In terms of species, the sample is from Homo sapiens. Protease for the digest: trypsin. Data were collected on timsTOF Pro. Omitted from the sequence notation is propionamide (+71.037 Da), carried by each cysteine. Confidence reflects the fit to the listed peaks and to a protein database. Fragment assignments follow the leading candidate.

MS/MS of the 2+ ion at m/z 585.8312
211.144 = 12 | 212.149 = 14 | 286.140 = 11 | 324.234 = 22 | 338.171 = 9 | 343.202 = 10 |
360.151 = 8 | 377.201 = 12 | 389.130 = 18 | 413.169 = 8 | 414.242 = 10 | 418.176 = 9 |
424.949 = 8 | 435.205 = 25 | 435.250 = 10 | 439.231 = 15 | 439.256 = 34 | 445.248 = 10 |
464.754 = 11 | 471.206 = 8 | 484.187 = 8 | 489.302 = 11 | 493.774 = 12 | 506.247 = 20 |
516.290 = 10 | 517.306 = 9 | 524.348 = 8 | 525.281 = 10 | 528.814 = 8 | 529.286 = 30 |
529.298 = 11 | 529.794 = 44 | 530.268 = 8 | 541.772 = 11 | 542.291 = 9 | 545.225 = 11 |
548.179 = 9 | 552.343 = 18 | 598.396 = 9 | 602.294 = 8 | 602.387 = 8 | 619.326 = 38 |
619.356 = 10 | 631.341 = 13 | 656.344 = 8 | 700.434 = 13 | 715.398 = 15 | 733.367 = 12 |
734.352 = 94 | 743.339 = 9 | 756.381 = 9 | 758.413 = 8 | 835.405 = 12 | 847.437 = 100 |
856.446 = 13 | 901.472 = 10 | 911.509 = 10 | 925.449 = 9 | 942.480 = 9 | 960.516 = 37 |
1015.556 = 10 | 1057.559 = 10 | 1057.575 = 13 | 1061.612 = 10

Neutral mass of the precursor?
Applying (m/z − 1.00728) × 2 yields 1169.648 Da.

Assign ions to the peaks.
b2 = 211.14 | b3 = 324.23 | y3-17 = 418.18 | y3 = 435.21 | int PLLD = 439.26 | y4 = 506.25 | a5 = 524.35 | y9(2+) = 529.29 | b5 = 552.34 | y5-17 = 602.29 | y5 = 619.33 | y6 = 734.35 | y7 = 847.44 | y8 = 960.52 | y9 = 1057.58

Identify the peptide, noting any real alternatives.
LPLLDIACNK
Estimated probability: 99%

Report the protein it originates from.
Phytanoyl-CoA hydroxylase-interacting protein (PHYHIP, Q92561), residues 254 to 263.